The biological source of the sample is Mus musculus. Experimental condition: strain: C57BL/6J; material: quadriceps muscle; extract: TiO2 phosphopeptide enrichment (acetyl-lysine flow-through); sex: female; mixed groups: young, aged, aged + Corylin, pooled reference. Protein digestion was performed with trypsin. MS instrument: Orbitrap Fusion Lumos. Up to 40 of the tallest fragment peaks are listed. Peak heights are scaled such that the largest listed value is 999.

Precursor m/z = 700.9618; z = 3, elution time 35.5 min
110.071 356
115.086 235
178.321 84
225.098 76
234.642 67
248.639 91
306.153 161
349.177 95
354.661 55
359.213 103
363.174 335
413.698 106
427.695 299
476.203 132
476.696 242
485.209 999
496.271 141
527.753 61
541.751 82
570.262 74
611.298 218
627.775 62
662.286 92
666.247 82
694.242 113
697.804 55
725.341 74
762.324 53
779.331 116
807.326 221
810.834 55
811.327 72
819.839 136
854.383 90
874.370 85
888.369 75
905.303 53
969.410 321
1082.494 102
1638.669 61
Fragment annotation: 110.071 = immonium H, 248.639 = b2++, 306.153 = b3++, 354.661 = b4-NH3++, 359.213 = b1+, 363.174 = b4++, 427.695 = b5++, 476.203 = b6-H2O++, 476.696 = b6-NH3++, 485.209 = b6++, 496.271 = b2+, 541.751 = b7++, 570.262 = b8++, 611.298 = b3+, 627.775 = b9++, 662.286 = b10-H3PO4++, 697.804 = b11-H3PO4++, 725.341 = b4+, 762.324 = b12-H3PO4++, 854.383 = b5+, 969.410 = b6+, 1082.494 = b7+
First choice: [+229.1629]-EHDNEDLGDS[+79.9663]AENHLP (near certain)
PTMs: a TMT 6/10/11-plex tag on the N-terminus and phosphorylation on S10
Error: -0.0 ppm
Matched intensity: 70%
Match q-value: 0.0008
Protein: Histidine-rich calcium-binding protein (Hrc, Q9WVE4)
Taxon: Mus musculus
Cleavage: one end was not made by the enzyme
Order not fixed by the main ion series: S10-P16